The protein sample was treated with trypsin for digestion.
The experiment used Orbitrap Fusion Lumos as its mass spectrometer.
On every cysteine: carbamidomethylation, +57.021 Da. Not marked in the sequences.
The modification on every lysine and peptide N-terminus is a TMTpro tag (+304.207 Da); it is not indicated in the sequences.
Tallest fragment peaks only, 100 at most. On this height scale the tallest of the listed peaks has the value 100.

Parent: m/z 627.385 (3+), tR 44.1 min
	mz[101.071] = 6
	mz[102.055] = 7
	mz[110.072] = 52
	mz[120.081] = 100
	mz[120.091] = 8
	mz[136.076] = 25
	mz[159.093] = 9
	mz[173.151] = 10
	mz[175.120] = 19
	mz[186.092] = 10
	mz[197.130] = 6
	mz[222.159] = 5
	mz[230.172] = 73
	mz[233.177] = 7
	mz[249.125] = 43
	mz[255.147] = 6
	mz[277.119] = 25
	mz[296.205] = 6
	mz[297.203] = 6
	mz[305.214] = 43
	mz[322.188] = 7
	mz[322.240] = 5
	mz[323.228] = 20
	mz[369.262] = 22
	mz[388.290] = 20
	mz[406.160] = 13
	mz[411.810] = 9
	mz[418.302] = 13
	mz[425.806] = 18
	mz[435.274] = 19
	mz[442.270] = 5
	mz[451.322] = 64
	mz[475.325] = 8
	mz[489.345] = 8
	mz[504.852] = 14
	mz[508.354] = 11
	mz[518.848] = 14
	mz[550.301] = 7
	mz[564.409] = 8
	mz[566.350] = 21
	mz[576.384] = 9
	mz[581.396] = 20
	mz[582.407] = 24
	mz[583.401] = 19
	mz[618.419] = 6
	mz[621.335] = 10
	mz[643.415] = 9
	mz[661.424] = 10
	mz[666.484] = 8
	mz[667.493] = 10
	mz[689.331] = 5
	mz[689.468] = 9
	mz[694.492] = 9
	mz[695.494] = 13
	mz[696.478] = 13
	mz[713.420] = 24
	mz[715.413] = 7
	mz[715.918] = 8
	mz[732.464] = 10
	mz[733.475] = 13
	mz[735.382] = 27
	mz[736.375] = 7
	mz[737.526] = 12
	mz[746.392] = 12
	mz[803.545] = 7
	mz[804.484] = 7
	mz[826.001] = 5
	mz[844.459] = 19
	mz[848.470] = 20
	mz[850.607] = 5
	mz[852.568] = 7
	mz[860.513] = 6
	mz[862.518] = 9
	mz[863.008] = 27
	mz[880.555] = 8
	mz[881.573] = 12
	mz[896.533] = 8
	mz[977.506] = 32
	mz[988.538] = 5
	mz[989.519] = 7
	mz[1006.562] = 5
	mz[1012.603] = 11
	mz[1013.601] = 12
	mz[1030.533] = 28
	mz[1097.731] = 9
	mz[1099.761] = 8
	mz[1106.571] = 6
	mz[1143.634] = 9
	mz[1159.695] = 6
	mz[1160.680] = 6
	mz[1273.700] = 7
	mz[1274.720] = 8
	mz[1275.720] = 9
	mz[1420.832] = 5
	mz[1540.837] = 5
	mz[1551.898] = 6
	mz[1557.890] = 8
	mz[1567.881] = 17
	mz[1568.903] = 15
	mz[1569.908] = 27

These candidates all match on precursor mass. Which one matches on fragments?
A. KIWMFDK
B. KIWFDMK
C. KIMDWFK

A - KIWMFDK. b and y ions matched: 12 for A, 10 for B and 8 for C.

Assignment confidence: high, 99%
Peak assignments: imm. F (120.081), imm. W (159.093), whole tag (305.214), b1²⁺ (369.262), b2²⁺ (425.806), y1 (451.322), b3²⁺ (518.848), y2 (566.350), y3 (713.420), b6²⁺ (715.413), b6²⁺+i (715.918), b1 (737.526), y4 (844.459), b2 (850.607), y5 (1030.533), y6 (1143.634)